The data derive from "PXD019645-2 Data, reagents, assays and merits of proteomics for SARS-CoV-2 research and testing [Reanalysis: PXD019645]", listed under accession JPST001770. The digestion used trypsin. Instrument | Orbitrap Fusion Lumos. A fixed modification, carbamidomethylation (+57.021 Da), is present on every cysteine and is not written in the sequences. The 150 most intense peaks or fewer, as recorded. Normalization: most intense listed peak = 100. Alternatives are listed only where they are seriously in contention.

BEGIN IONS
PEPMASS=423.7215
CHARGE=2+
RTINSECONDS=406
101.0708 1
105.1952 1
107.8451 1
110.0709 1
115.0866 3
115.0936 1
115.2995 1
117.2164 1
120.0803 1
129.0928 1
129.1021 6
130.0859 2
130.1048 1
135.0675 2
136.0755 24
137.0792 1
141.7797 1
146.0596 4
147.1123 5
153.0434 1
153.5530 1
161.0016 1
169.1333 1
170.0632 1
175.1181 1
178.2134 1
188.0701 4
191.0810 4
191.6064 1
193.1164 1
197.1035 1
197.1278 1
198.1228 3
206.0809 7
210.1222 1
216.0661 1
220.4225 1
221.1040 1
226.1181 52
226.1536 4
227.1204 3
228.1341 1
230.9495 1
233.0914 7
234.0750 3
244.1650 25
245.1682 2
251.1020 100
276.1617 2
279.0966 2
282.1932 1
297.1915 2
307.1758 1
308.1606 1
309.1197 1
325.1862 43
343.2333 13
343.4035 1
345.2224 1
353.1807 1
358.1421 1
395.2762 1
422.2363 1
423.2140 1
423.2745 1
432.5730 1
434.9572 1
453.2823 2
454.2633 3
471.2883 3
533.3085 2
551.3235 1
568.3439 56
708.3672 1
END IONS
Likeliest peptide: DYPQVPK
Probability: 0.98
Modified residues: none | Formula: C39H59N9O12 | Theoretical neutral mass: 845.4283 Da | Mass error: +0.2 ppm | Share of listed intensity explained: 85% | Bonds covered: 5 of 6 | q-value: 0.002
Fragment annotation: 101.0708 is immonium Q; 129.1021 is y1-H2O; 130.0859 is y1-NH3; 130.1048 is y1-H2O+i; 136.0755 is immonium Y; 137.0792 is immonium Y+i; 147.1123 is y1; 169.1333 is internal-VP-CO; 197.1278 is internal-VP; 198.1228 is internal-PQ-CO; 226.1181 is internal-PQ; 226.1536 is y2-H2O; 227.1204 is internal-PQ+i; 228.1341 is internal-QV; 244.1650 is y2; 245.1682 is y2+i; 251.1020 is a2; 276.1617 is y5-NH3²⁺; 279.0966 is b2; 325.1862 is internal-PQV; 343.2333 is y3; 358.1421 is b3-H2O; 422.2363 is internal-PQVP; 453.2823 is y4-H2O; 454.2633 is y4-NH3; 471.2883 is y4; 568.3439 is y5